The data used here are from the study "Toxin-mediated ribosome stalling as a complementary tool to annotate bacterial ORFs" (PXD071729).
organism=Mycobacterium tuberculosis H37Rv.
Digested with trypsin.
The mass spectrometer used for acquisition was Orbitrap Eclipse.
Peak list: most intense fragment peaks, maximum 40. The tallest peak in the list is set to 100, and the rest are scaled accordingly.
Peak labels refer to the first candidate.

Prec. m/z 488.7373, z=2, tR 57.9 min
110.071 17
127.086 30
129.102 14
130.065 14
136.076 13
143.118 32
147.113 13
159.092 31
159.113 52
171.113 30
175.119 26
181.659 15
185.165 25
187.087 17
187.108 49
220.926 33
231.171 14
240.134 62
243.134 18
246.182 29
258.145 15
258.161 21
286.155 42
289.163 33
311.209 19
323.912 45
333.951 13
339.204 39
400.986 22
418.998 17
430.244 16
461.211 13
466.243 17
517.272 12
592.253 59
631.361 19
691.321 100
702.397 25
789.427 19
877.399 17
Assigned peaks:
- 175.119: y1
- 289.163: y2
- 461.211: y4
- 592.253: y5
- 691.321: y6
- 877.399: y7
- 286.155: b2
- 258.161: a2
- 159.092: Imm-W
Suggested sequence: VWVMGDNR
Confidence in the match: 99%
Molecular formula: C42H65N13O12S; Monoisotopic mass: 975.4596 Da; Mass error: +0.4 ppm; Explained intensity: 31%; Bond coverage: 6 of 7; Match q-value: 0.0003; Taxon: Mycobacterium tuberculosis